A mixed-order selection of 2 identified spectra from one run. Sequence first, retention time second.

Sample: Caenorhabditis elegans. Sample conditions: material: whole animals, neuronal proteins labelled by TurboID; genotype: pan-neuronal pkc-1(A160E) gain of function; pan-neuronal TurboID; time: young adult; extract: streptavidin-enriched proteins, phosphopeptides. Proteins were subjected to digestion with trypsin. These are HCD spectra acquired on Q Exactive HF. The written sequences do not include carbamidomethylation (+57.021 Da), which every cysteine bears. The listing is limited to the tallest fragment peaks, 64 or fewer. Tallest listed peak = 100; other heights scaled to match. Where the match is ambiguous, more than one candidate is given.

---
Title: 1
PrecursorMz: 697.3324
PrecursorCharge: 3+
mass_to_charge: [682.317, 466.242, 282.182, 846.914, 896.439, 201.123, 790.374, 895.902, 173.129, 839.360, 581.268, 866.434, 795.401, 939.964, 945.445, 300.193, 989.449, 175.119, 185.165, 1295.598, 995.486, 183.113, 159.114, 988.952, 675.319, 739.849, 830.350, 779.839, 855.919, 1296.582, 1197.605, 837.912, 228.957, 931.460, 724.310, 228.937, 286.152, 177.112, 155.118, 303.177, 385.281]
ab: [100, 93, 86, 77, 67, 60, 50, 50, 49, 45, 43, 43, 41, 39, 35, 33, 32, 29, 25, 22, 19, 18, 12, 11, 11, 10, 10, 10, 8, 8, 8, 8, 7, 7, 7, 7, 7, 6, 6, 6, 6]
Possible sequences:
1) LSVLTERS(+79.97)EEALTDYQR | high, 99%
Fragment ions: 175.12 y1 | 303.18 y2 | 466.24 y3 | 581.27 y4 | 682.32 y5 | 795.40 y6 | 866.43 y7 | 995.49 y8 | 724.31 y11^2+ | 839.36 y13^2+ | 895.90 y14^2+ | 945.45 y15^2+ | 988.95 y16^2+ | 201.12 b2 | 300.19 b3 | 1295.60 b11 | 286.15 y2-NH3 | 739.85 y12-H3PO4^2+ | 779.84 y12-H2O^2+ | 790.37 y13-H3PO4^2+ | 830.35 y13-H2O^2+ | 846.91 y14-H3PO4^2+ | 939.96 y16-H3PO4^2+ | 183.11 b2-H2O | 282.18 b3-H2O | 1197.61 b11-H3PO4 | 173.13 a2
Elution time: 97.0 minutes

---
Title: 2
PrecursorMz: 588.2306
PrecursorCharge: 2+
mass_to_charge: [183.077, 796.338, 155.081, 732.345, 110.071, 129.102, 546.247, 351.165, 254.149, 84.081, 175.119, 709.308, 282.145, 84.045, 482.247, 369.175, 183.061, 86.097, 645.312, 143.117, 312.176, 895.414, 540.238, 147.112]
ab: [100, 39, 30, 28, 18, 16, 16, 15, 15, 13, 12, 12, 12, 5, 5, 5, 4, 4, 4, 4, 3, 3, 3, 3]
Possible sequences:
1) (+42.01)-S(+79.97)AVSYSM(+15.99)HR | high, 99%
Fragment ions: 175.12 y1 | 312.18 y2 | 546.25 y4 | 709.31 y5 | 796.34 y6 | 895.41 y7 | 482.25 y4-CH4SO | 645.31 y5-CH4SO | 732.35 y6-CH4SO | 183.08 b2-H3PO4 | 282.15 b3-H3PO4 | 369.18 b4-H3PO4 | 110.07 immonium H
Elution time: 63.7 minutes